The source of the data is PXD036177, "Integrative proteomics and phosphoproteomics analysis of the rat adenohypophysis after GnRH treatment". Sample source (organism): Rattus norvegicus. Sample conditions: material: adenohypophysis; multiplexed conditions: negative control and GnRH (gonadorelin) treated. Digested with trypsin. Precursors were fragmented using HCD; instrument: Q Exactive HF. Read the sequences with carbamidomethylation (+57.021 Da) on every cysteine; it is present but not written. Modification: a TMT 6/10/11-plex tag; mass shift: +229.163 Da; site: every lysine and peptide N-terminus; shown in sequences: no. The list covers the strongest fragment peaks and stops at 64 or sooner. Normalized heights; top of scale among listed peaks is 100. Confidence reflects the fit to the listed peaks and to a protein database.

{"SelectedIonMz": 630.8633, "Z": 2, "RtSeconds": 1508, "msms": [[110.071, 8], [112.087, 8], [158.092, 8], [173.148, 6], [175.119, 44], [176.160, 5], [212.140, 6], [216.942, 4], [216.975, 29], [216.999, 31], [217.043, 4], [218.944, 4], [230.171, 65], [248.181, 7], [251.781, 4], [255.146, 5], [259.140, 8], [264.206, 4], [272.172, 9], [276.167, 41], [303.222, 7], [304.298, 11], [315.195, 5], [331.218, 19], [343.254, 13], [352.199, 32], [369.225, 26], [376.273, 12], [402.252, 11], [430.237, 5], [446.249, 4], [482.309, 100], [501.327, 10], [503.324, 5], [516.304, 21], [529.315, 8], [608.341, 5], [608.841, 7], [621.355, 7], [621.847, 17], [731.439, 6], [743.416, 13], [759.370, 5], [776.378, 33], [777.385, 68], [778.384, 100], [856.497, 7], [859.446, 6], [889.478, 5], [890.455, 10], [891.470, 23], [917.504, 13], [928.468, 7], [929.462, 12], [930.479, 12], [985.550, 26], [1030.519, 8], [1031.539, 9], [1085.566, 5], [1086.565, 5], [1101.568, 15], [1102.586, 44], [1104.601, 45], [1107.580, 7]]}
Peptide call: TANINLETR - 99%
Mods: only the fixed ones
Precursor error: +6.7 ppm
Share of listed intensity explained: 27%
Backbone bonds with an ion: 7 of 8
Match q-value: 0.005
From protein: Cleavage and polyadenylation specific factor 3 (Cpsf3, A0A8I5ZTR8)
Organism: Rattus norvegicus
Stretches of unproven order: I4-N5
Explained peaks:
- 112.09: immonium R-NH3
- 158.09: y1-NH3+
- 175.12: y1+
- 230.17: whole tag
- 259.14: y2-NH3+
- 276.17: y2+
- 303.22: a1+
- 331.22: b1+
- 402.25: b2+
- 430.24: y7++
- 516.30: b3+
- 621.85: precursor-H2O++
- 743.42: b5+
- 856.50: b6+
- 985.55: b7+
Further peaks fit a co-eluting peptide: TAVCDIPPR/2 at m/z 629.35, with y2+ 272.17, y3+ 369.23, y4+ 482.31, b3+ 501.33, b5+ 776.38